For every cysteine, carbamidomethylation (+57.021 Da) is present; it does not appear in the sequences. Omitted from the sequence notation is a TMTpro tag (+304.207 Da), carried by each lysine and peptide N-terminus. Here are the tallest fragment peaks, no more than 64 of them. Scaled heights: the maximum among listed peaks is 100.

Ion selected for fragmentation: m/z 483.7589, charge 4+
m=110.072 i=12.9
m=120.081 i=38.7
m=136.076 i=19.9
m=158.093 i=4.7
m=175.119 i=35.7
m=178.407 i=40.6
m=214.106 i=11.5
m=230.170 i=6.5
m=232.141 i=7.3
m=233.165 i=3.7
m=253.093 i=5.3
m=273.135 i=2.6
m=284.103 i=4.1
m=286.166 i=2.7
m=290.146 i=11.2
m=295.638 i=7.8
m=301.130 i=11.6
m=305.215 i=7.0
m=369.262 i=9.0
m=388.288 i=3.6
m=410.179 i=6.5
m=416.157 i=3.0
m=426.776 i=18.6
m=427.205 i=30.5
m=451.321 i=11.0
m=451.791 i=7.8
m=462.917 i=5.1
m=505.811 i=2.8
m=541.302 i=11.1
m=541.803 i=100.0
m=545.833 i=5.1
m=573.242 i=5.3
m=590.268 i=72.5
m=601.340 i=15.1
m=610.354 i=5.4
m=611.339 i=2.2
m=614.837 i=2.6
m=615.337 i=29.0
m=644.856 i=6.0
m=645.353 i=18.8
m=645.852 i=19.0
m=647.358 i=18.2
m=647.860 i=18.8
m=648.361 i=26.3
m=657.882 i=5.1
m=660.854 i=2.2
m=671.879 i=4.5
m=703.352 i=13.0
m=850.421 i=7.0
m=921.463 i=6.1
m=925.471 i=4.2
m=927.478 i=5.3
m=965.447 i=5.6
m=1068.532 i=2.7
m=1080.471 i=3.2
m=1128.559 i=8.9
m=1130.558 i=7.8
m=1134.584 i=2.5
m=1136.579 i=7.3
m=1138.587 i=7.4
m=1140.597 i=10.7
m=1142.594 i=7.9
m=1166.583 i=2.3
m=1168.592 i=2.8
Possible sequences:
* KDN[Deamidated]DFIYHDR (0.99)
Molecular formula: C74[13C]14H132N18[15N]4O26
Mass error: +1.6 ppm
Explained intensity: 59%
Bonds covered: 9 of 9
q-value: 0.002
Protein: Programmed cell death 6-interacting protein (PDCD6IP, Q8WUM4)
Location: 313-322
Taxon: Homo sapiens
Neutral mass: 1931.006 Da
Residues whose order the peaks leave open: none
Marked peaks: b4++ 541.803 | y4 590.268 | imm F 120.081 | y1 175.119 | y3 427.205 | b5++ 615.337 | imm Y 136.076 | b2++ 426.776 | y5 703.352 | imm H 110.072 | internal YH 301.130 | y3++ 214.106 | y2 290.146 | b1++ 369.262 | y4++ 295.638 | y6 850.421 | cleaved tag 305.215 | y3-NH3 410.179 | y7 965.447 | y4-NH3 573.242 | internal HD 253.093 | y1-NH3 158.093 | b6++ 671.879 | y8 1080.471 | internal YHD 416.157 | internal YH-CO 273.135

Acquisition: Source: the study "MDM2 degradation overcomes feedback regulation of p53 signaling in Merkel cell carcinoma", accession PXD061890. The sample derives from Homo sapiens. Digest: trypsin. The spectra come from Orbitrap Fusion Lumos, and fragmentation was by HCD.